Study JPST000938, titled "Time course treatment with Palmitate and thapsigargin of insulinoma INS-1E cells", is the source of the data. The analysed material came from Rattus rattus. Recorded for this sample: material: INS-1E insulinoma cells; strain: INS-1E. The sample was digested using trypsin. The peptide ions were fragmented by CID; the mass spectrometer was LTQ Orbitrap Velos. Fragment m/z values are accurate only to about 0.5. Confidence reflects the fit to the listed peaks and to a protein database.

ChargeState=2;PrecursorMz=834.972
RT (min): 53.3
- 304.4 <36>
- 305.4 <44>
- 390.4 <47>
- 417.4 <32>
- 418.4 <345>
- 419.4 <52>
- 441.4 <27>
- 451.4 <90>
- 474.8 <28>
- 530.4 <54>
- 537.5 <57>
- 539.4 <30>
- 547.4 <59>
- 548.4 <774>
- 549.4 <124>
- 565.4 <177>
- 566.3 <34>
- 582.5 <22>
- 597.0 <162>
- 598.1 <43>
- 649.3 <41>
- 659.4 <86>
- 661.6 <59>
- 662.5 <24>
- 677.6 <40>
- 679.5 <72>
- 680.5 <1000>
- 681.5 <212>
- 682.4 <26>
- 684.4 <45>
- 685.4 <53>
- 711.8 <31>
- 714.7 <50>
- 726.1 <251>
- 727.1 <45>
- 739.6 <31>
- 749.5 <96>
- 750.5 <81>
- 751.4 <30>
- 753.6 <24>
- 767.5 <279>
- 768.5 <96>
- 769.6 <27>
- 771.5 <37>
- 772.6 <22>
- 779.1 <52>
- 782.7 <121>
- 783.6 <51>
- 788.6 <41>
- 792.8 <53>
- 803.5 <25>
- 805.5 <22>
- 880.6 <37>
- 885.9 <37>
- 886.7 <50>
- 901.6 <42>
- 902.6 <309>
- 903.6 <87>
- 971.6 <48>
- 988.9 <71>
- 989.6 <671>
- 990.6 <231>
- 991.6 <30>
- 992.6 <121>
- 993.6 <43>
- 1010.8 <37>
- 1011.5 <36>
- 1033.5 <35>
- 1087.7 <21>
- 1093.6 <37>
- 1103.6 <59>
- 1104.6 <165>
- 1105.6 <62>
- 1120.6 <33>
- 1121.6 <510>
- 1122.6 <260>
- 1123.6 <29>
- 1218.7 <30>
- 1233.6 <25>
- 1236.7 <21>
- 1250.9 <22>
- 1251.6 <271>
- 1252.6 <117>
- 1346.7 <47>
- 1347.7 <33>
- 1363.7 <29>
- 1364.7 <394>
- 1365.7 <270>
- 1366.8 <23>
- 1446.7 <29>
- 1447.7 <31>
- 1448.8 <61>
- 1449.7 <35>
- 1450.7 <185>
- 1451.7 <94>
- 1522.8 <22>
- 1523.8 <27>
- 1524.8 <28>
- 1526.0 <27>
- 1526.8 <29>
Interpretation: [+304.2054]-LFDSPQEPK[+304.2054]
Estimated confidence: 99%
Chemical formula: C62[13C]14H121N17[15N]2O22 | Theoretical neutral mass: 1667.9344 Da | Intensity explained: 66% | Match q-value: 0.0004 | Protein: DENN domain containing 4C (Dennd4c, A0ABK0L1E9) | Neutral mass: 1667.929 Da
Peak assignments:
ion	m/z
b3+	680.5
y2+	548.4
y6+	989.6
b7+	1121.6
b1+	418.4
y5+	902.6
b4+	767.5
y8+	1251.6
b7+ isotope	1122.6
y6+ isotope	990.6
b3+ isotope	681.5
b2+	565.4
y7+	1104.6
y2+ isotope	549.4
b6+	992.6
y8+ isotope	1252.6
b4-H2O+	749.5
b4+ isotope	768.5
y1+	451.4
y5+ isotope	903.6
y3-H2O+	659.4
y7+ isotope	1105.6
b7-H2O+	1103.6
b2-H2O+	547.4
a2+	537.5
y2-H2O+	530.4
b1+ isotope	419.4
y6-H2O+	971.6
a1+	390.4
b6+ isotope	993.6
y4-NH3+	788.6
y3+	677.6
a7+	1093.6
b2+ isotope	566.3
b8+	1218.7
y8-H2O+	1233.6
y4+	805.5
y7-NH3+	1087.7